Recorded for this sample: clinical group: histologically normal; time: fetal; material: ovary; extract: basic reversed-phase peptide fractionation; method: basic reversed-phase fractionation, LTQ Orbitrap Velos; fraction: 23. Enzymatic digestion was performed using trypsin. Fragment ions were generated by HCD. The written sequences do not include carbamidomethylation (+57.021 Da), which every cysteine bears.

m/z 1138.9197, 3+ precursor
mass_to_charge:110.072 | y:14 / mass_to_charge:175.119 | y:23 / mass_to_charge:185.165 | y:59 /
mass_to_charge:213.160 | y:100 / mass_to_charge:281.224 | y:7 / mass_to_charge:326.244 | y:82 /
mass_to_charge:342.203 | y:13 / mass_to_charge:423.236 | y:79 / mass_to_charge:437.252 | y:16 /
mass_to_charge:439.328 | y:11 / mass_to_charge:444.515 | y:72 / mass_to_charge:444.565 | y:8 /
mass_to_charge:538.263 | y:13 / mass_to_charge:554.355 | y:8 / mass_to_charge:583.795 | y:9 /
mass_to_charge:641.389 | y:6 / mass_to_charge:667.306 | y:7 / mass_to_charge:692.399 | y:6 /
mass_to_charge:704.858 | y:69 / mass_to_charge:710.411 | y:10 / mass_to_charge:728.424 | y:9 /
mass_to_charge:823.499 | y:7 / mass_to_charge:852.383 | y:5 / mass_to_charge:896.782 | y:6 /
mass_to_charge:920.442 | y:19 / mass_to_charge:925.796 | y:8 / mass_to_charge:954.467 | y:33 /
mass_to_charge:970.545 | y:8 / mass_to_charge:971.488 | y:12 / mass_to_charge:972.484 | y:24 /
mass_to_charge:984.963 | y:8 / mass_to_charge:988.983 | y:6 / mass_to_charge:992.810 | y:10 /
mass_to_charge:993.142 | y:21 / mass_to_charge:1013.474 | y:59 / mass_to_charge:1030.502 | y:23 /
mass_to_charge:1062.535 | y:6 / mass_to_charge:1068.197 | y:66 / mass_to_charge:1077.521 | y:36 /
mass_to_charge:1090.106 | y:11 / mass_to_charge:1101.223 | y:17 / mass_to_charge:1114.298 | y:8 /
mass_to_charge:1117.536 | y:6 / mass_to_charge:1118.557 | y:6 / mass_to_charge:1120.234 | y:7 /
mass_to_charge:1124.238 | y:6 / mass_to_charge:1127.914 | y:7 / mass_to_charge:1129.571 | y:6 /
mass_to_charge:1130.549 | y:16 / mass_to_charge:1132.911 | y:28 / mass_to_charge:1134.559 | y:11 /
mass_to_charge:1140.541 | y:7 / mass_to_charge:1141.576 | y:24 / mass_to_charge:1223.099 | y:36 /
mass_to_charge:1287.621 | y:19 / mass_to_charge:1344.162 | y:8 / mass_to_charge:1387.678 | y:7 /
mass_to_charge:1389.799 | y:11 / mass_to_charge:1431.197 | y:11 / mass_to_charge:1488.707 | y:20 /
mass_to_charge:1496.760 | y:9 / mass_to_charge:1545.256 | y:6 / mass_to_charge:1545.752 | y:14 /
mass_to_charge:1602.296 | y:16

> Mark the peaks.
175.119 (y1 +R); 423.236 (y3 +FT); 538.263 (y4 +D); 667.306 (y5 +E); 583.795 (y9^2); 704.858 (y11^2 +IE); 920.442 (y15^2); 984.963 (y16^2 +E); 1013.474 (y17^2 +G); 1077.521 (y18^2 +K); 1141.576 (y19^2 +K); 1223.099 (y20^2 +Y); 1287.621 (y21^2 +E); 1344.162 (y22^2 +L); 1387.678 (y23^2 +S); 1431.197 (y24^2 +S); 1488.707 (y25^2 +D); 1545.256 (y26^2 +L); 1030.502 (y26^3); 1068.197 (y27^3 +L); 1101.223 (y28^3 +V); 213.160 (b2 +IV); 326.244 (b3 +L); 439.328 (b4 +L); 554.355 (b5 +D); 641.389 (b6 +S); 728.424 (b7 +S); 970.545 (b9 +LE); 1389.799 (b12 +YKK); 1496.760 (b26^2); 710.411 (b7-H2O); 823.499 (b8-H2O); 185.165 (a2); 1132.911 (p-H2O^3); 342.203 (internal LLD); 1545.752 (y26^2 13C)

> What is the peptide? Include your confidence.
1. IVLLDSSLEYKKGESQTDIEITREEDFTR: 0.99